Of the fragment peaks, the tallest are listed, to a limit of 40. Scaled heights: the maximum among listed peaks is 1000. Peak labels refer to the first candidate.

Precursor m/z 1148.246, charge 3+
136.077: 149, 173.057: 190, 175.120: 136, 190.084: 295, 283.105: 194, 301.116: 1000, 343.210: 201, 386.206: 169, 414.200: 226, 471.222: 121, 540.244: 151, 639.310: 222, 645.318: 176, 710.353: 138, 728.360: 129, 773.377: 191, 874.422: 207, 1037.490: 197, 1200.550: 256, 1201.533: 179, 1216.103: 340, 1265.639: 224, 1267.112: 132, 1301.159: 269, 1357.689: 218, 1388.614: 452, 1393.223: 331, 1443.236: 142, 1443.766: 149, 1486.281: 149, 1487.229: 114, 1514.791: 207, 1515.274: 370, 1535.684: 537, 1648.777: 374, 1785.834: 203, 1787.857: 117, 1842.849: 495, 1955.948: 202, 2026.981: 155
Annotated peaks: 175.12: y1 +R; 343.21: y3 +PA; 645.32: y6 +GMN; 773.38: y8 +GA; 874.42: y9 +T; 1037.49: y10 +Y; 1200.55: y11 +Y; 1388.61: y13 +GM; 1535.68: y14 +F; 1648.78: y15 +L; 1785.83: y16 +H; 1842.85: y17 +G; 1955.95: y18 +L; 2026.98: y19 +A; 1216.10: y23++; 1265.64: y24++ +V; 1301.16: y25++ +A; 1357.69: y26++ +L; 1393.22: y27++ +A; 1486.28: y29++ +SV; 1514.79: y30++ +G; 173.06: b2 +N[Deamidated]G; 301.12: b3 +Q; 414.20: b4 +L; 471.22: b5 +G; 728.36: b8 +SVA; 283.11: b3-H2O; 540.24: b6-H2O; 639.31: b7-H2O; 710.35: b8-H2O; 386.21: a4; 136.08: Y immonium
Proposed peptides:
  N[Deamidated]GQLGSVALAVGFSLALGHLFGMYYTGAGMNPAR as its M+1 isotope - 90%
Modified residues: deamidation on N1
Chemical formula: C155H237N41O44S2
Intensity explained: 85%
Bonds covered: 23 of 33
Organism: Homo sapiens
Precursor neutral mass: 3441.716 Da (M+1 peak)
Order not shown by the fragments: N1-G2, S6-V7, G12-L15, G22-M23, G27-A28, G29-N31, P32-A33

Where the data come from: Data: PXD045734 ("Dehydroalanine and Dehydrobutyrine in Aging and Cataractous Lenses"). Organism(s): Homo sapiens. Conditions of this sample: material: lens fiber cells; extract: urea-insoluble fraction. The protease used was trypsin. Which instrument and fragmentation? Q Exactive and HCD.